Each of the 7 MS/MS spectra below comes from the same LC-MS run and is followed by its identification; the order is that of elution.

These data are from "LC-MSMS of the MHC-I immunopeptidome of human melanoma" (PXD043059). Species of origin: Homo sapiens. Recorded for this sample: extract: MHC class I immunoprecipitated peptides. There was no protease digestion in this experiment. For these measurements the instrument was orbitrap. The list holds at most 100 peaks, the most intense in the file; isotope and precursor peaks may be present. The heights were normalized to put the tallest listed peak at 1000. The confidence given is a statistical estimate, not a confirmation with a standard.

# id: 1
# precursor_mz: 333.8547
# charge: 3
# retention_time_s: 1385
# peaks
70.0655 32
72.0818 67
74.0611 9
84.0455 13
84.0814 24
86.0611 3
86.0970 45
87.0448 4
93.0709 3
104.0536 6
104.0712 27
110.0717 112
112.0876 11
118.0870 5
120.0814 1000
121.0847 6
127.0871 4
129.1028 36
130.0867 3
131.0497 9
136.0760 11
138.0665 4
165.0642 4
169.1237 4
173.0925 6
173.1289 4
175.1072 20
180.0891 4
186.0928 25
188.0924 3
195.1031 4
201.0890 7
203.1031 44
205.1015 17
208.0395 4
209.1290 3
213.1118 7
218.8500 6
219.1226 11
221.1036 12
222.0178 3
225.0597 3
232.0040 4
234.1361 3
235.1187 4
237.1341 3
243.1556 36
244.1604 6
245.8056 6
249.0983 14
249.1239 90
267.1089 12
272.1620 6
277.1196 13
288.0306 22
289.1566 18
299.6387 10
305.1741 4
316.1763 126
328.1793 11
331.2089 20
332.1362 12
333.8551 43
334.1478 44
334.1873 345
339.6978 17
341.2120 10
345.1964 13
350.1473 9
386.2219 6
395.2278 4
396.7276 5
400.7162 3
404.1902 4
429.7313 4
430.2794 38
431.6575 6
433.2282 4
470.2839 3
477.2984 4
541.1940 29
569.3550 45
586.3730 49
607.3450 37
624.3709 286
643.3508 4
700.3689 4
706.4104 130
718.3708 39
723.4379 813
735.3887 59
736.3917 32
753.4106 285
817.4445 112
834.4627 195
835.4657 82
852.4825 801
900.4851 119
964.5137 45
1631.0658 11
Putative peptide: FEHRVRGV [confident, 99%]
PTMs: none | Theoretical neutral mass: 998.5410 Da | Cleavages seen: 7 of 7 | Source protein: Carboxypeptidase N catalytic chain (CPN1, P15169) | Measured neutral mass: 998.542 Da
Identified fragments:
* 120.0814 = imm. F
* 723.4379 = y6
* 852.4825 = y7
* 834.4627 = y7-H2O
* 706.4104 = y6-NH3
* 110.0717 = imm. H
* 249.1239 = a2
* 835.4657 = y7-H2O 13C
* 72.0818 = imm. V
* 586.3730 = y5
* 569.3550 = y5-NH3
* 333.8551 = precursor^3
* 430.2794 = y4
* 331.2089 = y3
* 175.1072 = y2
* 249.0983 = EH-H2O internal
* 84.0455 = imm. E-H2O
* 277.1196 = b2
* 267.1089 = EH internal
* 112.0876 = imm. R-NH3
* 328.1793 = precursor-NH3^3
* 121.0847 = imm. F 13C
* 118.0870 = y1
* 433.2282 = b7-NH3^2

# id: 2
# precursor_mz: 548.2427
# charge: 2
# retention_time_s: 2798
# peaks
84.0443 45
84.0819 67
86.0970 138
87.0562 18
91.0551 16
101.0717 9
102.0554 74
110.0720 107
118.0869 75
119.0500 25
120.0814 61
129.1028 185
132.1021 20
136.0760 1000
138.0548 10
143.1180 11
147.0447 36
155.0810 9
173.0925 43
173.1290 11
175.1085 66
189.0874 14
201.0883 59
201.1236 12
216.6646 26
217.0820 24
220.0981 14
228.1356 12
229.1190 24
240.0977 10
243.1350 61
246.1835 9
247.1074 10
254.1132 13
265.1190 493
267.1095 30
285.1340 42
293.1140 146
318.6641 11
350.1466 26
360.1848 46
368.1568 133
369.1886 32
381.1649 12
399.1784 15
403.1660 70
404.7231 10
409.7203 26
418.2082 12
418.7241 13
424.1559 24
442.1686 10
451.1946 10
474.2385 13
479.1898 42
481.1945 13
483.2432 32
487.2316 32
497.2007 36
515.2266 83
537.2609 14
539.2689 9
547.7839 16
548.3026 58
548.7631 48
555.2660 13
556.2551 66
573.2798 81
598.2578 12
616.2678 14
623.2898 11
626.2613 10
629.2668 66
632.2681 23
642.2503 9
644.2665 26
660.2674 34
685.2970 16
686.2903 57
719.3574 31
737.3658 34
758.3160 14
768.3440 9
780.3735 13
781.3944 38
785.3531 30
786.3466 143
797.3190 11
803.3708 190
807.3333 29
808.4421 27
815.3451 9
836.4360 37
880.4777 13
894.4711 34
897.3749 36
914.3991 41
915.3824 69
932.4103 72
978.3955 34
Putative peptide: YETEHFNGV [confident, 99%]
PTMs: none | Theoretical neutral mass: 1094.4669 Da | Cleavages seen: 7 of 8 | Measured neutral mass: 1094.471 Da
Identified fragments:
* 136.0760 = imm. Y
* 265.1190 = a2
* 803.3708 = y7
* 293.1140 = b2
* 786.3466 = y7-NH3
* 368.1568 = TEH internal
* 110.0720 = imm. H
* 515.2266 = TEHF internal
* 573.2798 = y5
* 118.0869 = y1
* 102.0554 = imm. E
* 932.4103 = y8
* 915.3824 = y8-NH3
* 175.1085 = y2
* 556.2551 = y5-NH3
* 120.0814 = imm. F
* 84.0443 = imm. E-H2O
* 285.1340 = HF internal
* 914.3991 = y8-H2O
* 497.2007 = ETEH internal
* 978.3955 = b8
* 660.2674 = b5
* 267.1095 = EH internal
* 785.3531 = y7-H2O
* 807.3333 = b6
* 350.1466 = TEH-H2O internal
* 632.2681 = a5
* 87.0562 = imm. N
* 685.2970 = y6-NH3
* 399.1784 = HFN internal
* 481.1945 = b8-NH3^2
* 418.2082 = y4-H2O
* 642.2503 = b5-H2O

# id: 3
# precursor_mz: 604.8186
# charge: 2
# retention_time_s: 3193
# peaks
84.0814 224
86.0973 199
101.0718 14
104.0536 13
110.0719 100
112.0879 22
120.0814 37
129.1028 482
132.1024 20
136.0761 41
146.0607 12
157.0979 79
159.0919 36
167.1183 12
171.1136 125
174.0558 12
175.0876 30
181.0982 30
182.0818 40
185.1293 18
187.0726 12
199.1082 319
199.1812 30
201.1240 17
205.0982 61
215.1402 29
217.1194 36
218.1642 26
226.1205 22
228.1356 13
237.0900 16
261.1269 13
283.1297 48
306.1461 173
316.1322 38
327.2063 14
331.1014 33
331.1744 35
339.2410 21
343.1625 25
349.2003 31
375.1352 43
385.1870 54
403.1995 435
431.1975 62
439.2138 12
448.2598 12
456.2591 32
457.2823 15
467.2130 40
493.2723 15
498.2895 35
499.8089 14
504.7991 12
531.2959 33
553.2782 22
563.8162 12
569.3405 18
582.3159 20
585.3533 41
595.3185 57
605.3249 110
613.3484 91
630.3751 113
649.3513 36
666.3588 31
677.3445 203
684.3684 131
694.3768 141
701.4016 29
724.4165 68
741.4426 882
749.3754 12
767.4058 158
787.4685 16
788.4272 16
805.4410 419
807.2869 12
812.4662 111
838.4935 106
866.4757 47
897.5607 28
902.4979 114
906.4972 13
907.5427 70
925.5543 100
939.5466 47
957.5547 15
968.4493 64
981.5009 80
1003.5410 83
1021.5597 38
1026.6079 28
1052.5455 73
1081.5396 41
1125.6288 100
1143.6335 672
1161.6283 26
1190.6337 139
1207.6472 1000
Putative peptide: GVADVTIRQSY [confident, 99%]
PTMs: none | Theoretical neutral mass: 1207.6197 Da | Cleavages seen: 8 of 10 | Source protein: Transcription initiation factor IIB (GTF2B, Q00403) | Measured neutral mass: 1207.623 Da
Identified fragments:
* 129.1028 = a2
* 86.0973 = imm. L/I
* 767.4058 = y6
* 812.4662 = b8
* 981.5009 = y8
* 157.0979 = b2
* 1052.5455 = y9
* 866.4757 = y7
* 136.0761 = imm. Y
* 182.0818 = y1
* 666.3588 = y5
* 343.1625 = b4
* 112.0879 = imm. R-NH3
* 553.2782 = y4
* 101.0718 = imm. Q
* 228.1356 = b3

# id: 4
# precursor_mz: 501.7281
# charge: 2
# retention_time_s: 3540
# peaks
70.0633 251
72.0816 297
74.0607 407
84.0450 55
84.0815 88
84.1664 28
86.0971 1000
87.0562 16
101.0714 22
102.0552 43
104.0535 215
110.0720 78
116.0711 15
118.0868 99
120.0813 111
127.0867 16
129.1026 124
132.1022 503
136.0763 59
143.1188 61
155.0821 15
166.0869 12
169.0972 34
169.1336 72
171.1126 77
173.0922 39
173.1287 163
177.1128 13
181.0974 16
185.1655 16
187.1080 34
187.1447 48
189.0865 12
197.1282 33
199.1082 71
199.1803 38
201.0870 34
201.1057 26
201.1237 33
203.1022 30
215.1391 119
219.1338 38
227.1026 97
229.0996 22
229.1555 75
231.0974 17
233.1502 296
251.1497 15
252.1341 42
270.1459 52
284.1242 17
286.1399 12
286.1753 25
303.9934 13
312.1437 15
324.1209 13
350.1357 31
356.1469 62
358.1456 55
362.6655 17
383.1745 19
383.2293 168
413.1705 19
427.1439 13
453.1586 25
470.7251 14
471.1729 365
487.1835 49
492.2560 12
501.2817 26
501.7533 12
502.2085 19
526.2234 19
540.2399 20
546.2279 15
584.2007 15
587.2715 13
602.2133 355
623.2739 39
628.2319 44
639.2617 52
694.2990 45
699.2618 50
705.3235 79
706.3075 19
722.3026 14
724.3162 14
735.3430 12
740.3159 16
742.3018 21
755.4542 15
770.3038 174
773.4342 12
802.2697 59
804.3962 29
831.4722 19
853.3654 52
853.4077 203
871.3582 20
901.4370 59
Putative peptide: MPEEDPATL [confident, 99%]
PTMs: none | Theoretical neutral mass: 1001.4376 Da | Cleavages seen: 7 of 8 | Source protein: Protein HIDE1 (HIDE1, A8MVS5) | Measured neutral mass: 1001.442 Da
Identified fragments:
* 86.0971 = imm. L/I
* 132.1022 = y1
* 74.0607 = imm. T
* 471.1729 = PEED internal
* 602.2133 = b5
* 233.1502 = y2
* 70.0633 = imm. P
* 104.0535 = imm. M
* 853.4077 = y8-H2O
* 770.3038 = b7
* 383.2293 = y4-H2O
* 215.1391 = y2-H2O
* 227.1026 = PE internal
* 199.1082 = PE-CO internal
* 356.1469 = PEE internal
* 358.1456 = b3
* 84.0450 = imm. E-H2O
* 639.2617 = PEEDPA internal
* 270.1459 = PAT internal
* 699.2618 = b6
* 487.1835 = b4
* 102.0552 = imm. E
* 252.1341 = PAT-H2O internal
* 173.0922 = AT internal
* 169.0972 = PA internal
* 201.1057 = a2
* 286.1753 = y3-H2O
* 229.0996 = b2
* 871.3582 = b8
* 413.1705 = EDPA internal
* 284.1242 = DPA internal
* 584.2007 = b5-H2O
* 155.0821 = AT-H2O internal

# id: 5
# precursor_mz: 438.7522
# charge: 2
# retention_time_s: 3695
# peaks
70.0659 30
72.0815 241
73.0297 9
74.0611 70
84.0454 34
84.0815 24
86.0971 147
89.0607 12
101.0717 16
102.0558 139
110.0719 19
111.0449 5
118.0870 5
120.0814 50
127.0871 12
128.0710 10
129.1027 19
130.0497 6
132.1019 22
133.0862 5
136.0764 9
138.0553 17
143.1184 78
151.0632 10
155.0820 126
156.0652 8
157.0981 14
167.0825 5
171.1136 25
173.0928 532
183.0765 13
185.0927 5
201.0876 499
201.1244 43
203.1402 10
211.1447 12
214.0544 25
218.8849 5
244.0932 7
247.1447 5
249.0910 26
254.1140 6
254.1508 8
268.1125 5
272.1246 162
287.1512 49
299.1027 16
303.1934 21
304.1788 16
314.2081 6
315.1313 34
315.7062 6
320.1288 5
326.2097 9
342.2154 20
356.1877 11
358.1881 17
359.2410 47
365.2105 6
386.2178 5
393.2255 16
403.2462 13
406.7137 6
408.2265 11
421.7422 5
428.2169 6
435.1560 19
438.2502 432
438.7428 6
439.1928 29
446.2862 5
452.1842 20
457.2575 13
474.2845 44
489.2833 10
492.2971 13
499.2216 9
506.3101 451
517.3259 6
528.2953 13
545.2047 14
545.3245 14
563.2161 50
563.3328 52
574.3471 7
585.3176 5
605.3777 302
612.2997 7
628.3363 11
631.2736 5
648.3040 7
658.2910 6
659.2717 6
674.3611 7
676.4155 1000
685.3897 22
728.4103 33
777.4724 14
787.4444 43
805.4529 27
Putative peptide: AEAVFRAI [confident, 99%]
PTMs: none | Theoretical neutral mass: 875.4865 Da | Cleavages seen: 7 of 7 | Measured neutral mass: 875.490 Da
Identified fragments:
* 676.4155 = y6
* 173.0928 = a2
* 201.0876 = b2
* 506.3101 = y4
* 605.3777 = y5
* 72.0815 = imm. V
* 272.1246 = b3
* 86.0971 = imm. L/I
* 102.0558 = imm. E
* 143.1184 = AV-CO internal
* 120.0814 = imm. F
* 359.2410 = y3
* 474.2845 = AVFR internal
* 787.4444 = y7-H2O
* 84.0454 = imm. E-H2O
* 805.4529 = y7
* 171.1136 = AV internal
* 132.1019 = y1
* 303.1934 = y5^2
* 342.2154 = y3-NH3
* 304.1788 = FR internal
* 403.2462 = VFR internal
* 183.0765 = b2-H2O
* 489.2833 = y4-NH3
* 203.1402 = y2
* 674.3611 = b6
* 254.1140 = b3-H2O
* 247.1447 = VF internal

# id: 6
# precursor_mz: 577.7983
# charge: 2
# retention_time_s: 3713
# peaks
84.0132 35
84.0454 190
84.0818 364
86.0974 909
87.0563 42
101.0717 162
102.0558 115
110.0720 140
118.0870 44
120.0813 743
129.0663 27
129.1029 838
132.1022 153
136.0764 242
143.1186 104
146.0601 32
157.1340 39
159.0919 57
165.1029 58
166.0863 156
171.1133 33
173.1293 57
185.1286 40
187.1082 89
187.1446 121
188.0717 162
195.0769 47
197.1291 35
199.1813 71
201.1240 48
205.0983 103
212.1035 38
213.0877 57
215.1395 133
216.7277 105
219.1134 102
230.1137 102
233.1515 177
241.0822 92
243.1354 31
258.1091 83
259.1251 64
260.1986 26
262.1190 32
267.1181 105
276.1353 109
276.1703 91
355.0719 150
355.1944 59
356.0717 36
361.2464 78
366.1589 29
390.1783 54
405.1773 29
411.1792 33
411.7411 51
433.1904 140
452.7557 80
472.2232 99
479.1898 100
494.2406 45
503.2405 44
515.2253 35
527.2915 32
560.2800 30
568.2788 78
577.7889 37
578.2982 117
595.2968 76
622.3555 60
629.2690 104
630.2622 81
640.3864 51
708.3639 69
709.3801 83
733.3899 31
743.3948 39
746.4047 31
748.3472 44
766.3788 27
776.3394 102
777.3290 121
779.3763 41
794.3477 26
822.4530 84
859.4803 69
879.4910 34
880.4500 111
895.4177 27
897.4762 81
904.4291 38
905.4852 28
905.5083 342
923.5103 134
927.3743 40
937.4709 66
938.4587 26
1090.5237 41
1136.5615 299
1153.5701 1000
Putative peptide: QEFQNFKTL [confident, 99%]
PTMs: none | Theoretical neutral mass: 1153.5768 Da | Cleavages seen: 6 of 8 | Source protein: Centromere-associated protein E (CENPE, Q02224) | Measured neutral mass: 1153.582 Da
Identified fragments:
* 86.0974 = imm. L/I
* 120.0813 = imm. F
* 84.0818 = imm. K-NH3
* 84.0454 = imm. E-H2O
* 233.1515 = y2
* 101.0717 = a1
* 132.1022 = y1
* 215.1395 = y2-H2O
* 777.3290 = b6-NH3
* 102.0558 = imm. E
* 880.4500 = y7-NH3
* 629.2690 = b5-H2O
* 776.3394 = b6-H2O
* 230.1137 = a2
* 241.0822 = b2-NH3
* 258.1091 = b2
* 897.4762 = y7
* 361.2464 = y3
* 622.3555 = y5
* 390.1783 = FQN internal
* 503.2405 = b8-H2O^2
* 87.0563 = imm. N
* 904.4291 = b7-H2O
* 515.2253 = b4-H2O
* 733.3899 = y6-NH3
* 405.1773 = b3
* 794.3477 = b6

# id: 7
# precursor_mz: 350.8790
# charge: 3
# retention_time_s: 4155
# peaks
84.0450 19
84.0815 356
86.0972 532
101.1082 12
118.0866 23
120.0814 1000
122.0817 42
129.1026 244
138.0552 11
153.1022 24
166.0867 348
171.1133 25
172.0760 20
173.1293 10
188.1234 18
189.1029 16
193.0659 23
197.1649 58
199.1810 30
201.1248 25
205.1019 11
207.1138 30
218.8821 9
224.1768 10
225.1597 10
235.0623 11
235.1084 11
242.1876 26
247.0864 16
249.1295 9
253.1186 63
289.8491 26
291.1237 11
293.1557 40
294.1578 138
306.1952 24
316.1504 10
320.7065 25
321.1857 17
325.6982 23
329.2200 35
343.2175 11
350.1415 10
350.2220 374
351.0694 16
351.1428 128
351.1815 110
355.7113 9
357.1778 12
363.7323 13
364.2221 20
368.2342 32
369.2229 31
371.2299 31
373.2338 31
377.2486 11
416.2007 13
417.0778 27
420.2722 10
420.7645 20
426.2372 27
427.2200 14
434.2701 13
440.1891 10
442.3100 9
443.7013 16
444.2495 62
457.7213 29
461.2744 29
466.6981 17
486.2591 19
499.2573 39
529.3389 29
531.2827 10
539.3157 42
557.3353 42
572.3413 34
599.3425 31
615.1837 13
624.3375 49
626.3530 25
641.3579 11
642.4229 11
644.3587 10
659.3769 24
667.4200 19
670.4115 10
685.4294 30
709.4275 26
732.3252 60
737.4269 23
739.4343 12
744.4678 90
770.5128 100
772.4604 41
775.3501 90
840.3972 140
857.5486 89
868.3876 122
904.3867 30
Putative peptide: KLSDKLLSF [confident, 99%]
PTMs: none | Theoretical neutral mass: 1049.6121 Da | Cleavages seen: 7 of 8 | Source protein: GDNF-inducible zinc finger protein 1 (GZF1, Q9H116) | Measured neutral mass: 1049.615 Da
Identified fragments:
* 120.0814 = imm. F
* 86.0972 = imm. L/I
* 84.0815 = imm. K-NH3
* 166.0867 = y1
* 253.1186 = y2
* 444.2495 = b4
* 329.2200 = b3
* 572.3413 = b5
* 685.4294 = b6
* 461.2744 = y4-H2O
* 426.2372 = b4-H2O
* 242.1876 = b2
* 201.1248 = LS internal
* 667.4200 = b6-H2O
* 427.2200 = b4-NH3
* 434.2701 = b8-H2O^2
* 101.1082 = a1
* 235.1084 = y2-H2O
* 343.2175 = b6^2
* 173.1293 = LS-CO internal
* 316.1504 = LSD internal
* 225.1597 = b2-NH3
* 224.1768 = b2-H2O